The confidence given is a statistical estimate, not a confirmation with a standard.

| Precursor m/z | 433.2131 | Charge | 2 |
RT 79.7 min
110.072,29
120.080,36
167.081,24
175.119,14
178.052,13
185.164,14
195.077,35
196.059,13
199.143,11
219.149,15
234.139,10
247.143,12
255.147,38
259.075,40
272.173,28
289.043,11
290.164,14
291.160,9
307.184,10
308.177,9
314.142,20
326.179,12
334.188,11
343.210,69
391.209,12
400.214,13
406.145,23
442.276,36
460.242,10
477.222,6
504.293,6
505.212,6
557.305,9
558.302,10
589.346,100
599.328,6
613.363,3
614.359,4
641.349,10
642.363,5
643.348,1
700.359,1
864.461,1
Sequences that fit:
1. EM[Oxidation]FVAPR, probable, 90%
PTMs: oxidation on M2
Chemical formula: C38H60N10O11S
Theoretical neutral mass: 864.4164 Da
Mass error: -5.5 ppm
Intensity explained: 57%
Bonds covered: 5 of 6
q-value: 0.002
Precursor neutral mass: 864.412 Da
Residues the ladder does not order: E1-M2
Peak identities: 175.119 (y1), 272.173 (y2), 343.210 (y3), 442.276 (y4), 589.346 (y5), 255.147 (y2-NH3), 326.179 (y3-NH3), 259.075 (b2-H2O), 406.145 (b3-H2O), 505.212 (b4-H2O), 219.149 (FV-CO internal), 247.143 (FV internal), 120.080 (imm F)

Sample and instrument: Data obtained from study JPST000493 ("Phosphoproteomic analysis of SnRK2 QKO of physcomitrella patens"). Sample conditions: organism: Physcomitrella patens. Proteins were cut into peptides with trypsin. Instrument | TripleTOF 5600.